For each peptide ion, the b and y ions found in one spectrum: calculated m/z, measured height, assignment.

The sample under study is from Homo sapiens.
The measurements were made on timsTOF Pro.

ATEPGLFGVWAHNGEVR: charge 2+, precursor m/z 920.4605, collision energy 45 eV
274.187 617 <y(2)>
403.230 297 <y(3)>
456.209 187 <b(5)>
460.251 749 <y(4)>
569.293 617 <b(6)>
574.294 484 <y(5)>
711.353 500 <y(6)>
716.361 86 <b(7)>
782.390 343 <y(7)>
872.451 367 <b(9)>
968.470 523 <y(8)>
1058.531 382 <b(10)>
1067.538 78 <y(9)>
1124.560 999 <y(10)>
1129.568 343 <b(11)>
1271.628 359 <y(11)>
1538.786 109 <y(14)>
1566.734 172 <b(15)>

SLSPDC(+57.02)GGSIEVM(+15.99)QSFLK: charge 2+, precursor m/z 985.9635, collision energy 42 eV
260.197 999 <y(2)>
288.155 245 <b(3)>
385.208 294 <b(4)>
494.297 108 <y(4)>
660.266 421 <b(6)>
717.287 431 <b(7)>
769.391 578 <y(6)>
774.309 431 <b(8)>
861.341 685 <b(9)>
868.460 421 <y(7)>
974.425 274 <b(10)>
997.502 617 <y(8)>
1311.661 225 <y(12)>
1477.630 480 <b(14)>

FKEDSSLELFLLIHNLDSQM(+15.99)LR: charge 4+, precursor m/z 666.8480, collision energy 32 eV
405.213 390 <b(3)>
435.238 515 <y(3)>
468.719 593 <b(8)++>
520.240 336 <b(4)>
563.297 414 <y(4)>
565.275 999 <y(9)++>
607.272 484 <b(5)>
621.817 500 <y(10)++>
650.329 180 <y(5)>
678.359 734 <y(11)++>
694.304 390 <b(6)>
734.901 835 <y(12)++>
765.356 429 <y(6)>
807.388 328 <b(7)>
808.435 437 <y(13)++>
864.977 382 <y(14)++>
878.440 749 <y(7)>
929.498 578 <y(15)++>
936.431 710 <b(8)>
950.514 86 <b(16)++>
992.483 328 <y(8)>
1049.515 180 <b(9)>
1129.542 312 <y(9)>
1196.583 101 <b(10)>
1242.626 375 <y(10)>
1355.710 281 <y(11)>
1422.751 78 <b(12)>

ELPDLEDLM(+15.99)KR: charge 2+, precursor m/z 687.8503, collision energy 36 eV
243.134 999 <b(2)>
303.214 674 <y(2)>
450.249 505 <y(3)>
455.214 722 <b(4)>
563.333 566 <y(4)>
568.298 614 <b(5)>
678.360 541 <y(5)>
807.403 915 <y(6)>
920.487 650 <y(7)>
1035.514 554 <y(8)>
1132.567 277 <y(9)>

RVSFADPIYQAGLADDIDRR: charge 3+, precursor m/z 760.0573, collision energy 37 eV
280.169 395 <y(4)++>
331.220 67 <y(2)>
337.683 191 <y(5)++>
338.674 189 <b(6)++>
343.209 152 <b(3)>
387.201 273 <b(7)++>
443.743 216 <b(8)++>
446.247 127 <y(3)>
515.767 209 <y(9)++>
525.274 137 <b(9)++>
551.286 122 <y(10)++>
559.331 97 <y(4)>
561.314 139 <b(5)>
615.315 89 <y(11)++>
624.822 152 <b(11)++>
653.333 181 <b(12)++>
674.358 67 <y(5)>
676.341 999 <b(6)>
696.847 199 <y(12)++>
753.389 27 <y(13)++>
773.394 219 <b(7)>
801.915 500 <y(14)++>
802.907 281 <b(15)++>
859.429 147 <y(15)++>
860.420 57 <y(7)>
886.478 137 <b(8)>
973.506 60 <y(8)>
1011.998 226 <y(18)++>
1030.528 65 <y(9)>
1049.542 119 <b(9)>
1052.526 65 <b(19)++>
1061.532 32 <y(19)++>
1177.600 124 <b(10)>
1229.623 92 <y(11)>
1305.659 102 <b(12)>

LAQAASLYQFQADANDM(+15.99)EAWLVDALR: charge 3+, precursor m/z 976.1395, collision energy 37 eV
313.187 601 <b(3)>
359.240 439 <y(3)>
384.224 378 <b(4)>
455.261 526 <b(5)>
474.267 999 <y(4)>
542.293 283 <b(6)>
573.336 823 <y(5)>
610.311 290 <y(10)++>
655.377 452 <b(7)>
686.420 716 <y(6)>
724.846 378 <y(12)++>
760.364 331 <y(13)++>
817.878 547 <y(14)++>
818.441 304 <b(8)>
853.396 540 <y(15)++>
872.499 419 <y(7)>
917.425 432 <y(16)++>
943.536 196 <y(8)>
946.499 675 <b(9)>
990.960 250 <y(17)++>
1054.989 162 <y(18)++>
1072.579 263 <y(9)>
1093.568 479 <b(10)>
1136.521 371 <y(19)++>
1193.063 283 <y(20)++>
1221.626 304 <b(11)>
1236.579 506 <y(21)++>
1272.097 67 <y(22)++>
1292.663 88 <b(12)>
1334.641 67 <y(11)>
1448.684 74 <y(12)>